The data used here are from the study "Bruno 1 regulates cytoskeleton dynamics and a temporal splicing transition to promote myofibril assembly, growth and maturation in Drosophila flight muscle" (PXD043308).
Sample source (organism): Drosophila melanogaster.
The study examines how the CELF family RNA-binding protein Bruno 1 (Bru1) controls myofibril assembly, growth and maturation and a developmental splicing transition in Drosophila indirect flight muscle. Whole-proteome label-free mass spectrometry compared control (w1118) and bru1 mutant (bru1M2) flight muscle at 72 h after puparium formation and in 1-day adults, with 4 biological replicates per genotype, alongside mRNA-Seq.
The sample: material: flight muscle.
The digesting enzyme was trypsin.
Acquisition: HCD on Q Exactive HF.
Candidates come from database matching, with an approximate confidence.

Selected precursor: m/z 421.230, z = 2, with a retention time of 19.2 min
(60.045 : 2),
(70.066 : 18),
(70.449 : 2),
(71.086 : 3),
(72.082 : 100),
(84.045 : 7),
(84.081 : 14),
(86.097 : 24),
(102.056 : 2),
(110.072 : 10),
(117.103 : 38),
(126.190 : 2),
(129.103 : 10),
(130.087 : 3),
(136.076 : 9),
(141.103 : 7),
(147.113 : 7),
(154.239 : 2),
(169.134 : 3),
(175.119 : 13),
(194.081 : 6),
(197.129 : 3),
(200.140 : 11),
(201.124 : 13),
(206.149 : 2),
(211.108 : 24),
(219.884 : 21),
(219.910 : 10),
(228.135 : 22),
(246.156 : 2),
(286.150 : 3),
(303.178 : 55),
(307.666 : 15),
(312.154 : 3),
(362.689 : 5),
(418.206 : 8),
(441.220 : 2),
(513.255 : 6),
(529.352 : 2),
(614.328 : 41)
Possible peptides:
1) VQPVDQR	90%
Modifications: none; Theoretical neutral mass: 840.4454 Da; Matched intensity: 62%; Bond coverage: 4 of 6; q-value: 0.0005; Protein match: Elongin-B (EloB, O44226); Stretches of unproven order: V1-Q2, P3-V4
Fragment ions: 70.07 -> immonium P | 72.08 -> immonium V | 84.05 -> immonium Q-NH3 | 169.13 -> int PV-CO | 175.12 -> y1 | 197.13 -> int PV | 200.14 -> a2 | 211.11 -> b2-NH3 | 228.14 -> b2 | 286.15 -> y2-NH3 | 303.18 -> y2 | 307.67 -> y5++ | 312.15 -> int PVD | 362.69 -> y6-H2O++ | 418.21 -> y3 | 614.33 -> y5